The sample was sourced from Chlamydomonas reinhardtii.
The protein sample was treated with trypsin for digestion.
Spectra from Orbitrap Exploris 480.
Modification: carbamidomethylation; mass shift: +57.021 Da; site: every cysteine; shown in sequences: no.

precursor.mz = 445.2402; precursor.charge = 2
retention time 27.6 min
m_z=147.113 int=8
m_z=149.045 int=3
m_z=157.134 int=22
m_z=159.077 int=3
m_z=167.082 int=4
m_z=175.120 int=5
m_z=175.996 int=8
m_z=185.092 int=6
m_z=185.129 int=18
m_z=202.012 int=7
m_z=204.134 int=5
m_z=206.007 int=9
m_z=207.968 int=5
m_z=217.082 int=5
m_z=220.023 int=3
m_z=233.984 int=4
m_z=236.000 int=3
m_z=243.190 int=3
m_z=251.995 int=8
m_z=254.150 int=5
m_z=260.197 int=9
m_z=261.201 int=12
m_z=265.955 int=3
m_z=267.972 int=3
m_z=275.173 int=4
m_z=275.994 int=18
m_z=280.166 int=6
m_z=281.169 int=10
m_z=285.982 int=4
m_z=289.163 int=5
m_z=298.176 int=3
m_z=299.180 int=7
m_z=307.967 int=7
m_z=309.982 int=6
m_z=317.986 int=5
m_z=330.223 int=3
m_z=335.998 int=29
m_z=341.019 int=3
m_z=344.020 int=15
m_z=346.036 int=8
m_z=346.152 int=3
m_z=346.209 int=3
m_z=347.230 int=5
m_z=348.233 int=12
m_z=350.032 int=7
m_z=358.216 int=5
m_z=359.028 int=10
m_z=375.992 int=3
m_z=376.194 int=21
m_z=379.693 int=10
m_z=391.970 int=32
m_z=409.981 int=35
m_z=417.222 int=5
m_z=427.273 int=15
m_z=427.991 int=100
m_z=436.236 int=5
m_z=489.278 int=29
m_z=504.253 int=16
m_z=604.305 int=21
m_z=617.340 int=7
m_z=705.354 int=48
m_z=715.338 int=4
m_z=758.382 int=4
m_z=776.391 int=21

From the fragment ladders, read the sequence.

In neutral form, the 2+ precursor at m/z 445.2402 has a mass of 888.466 Da.

y series | from C-terminus | start H2O + H+ (19.018):
y1 175.120: +156.102 = R
y ion 289.163: +114.043 = possibly N, or G + G
y ion 376.194: +87.031 = S
y ion 489.278: +113.084 = L/I
y ion 604.305: +115.027 = D
y ion 705.354: +101.049 = T
y ion 776.391: +71.037 = A
Last y ion to whole peptide (MH+): 113.08 = L/I

These singly charged ions give only part of the sequence: LATDLS{114.043}R. Read L as L or I.

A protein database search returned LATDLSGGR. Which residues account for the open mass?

Gap 114.043 -> GG (114.043)
The peptide's calculated mass is 888.466 Da.

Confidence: high, 99%
Labelled peaks:
157.134  a2
175.120  y1
185.129  b2
289.163  y3
376.194  y4
379.693  y8-18(2+)
436.236  prec-18(2+)
489.278  y5
604.305  y6
705.354  y7
758.382  y8-18
776.391  y8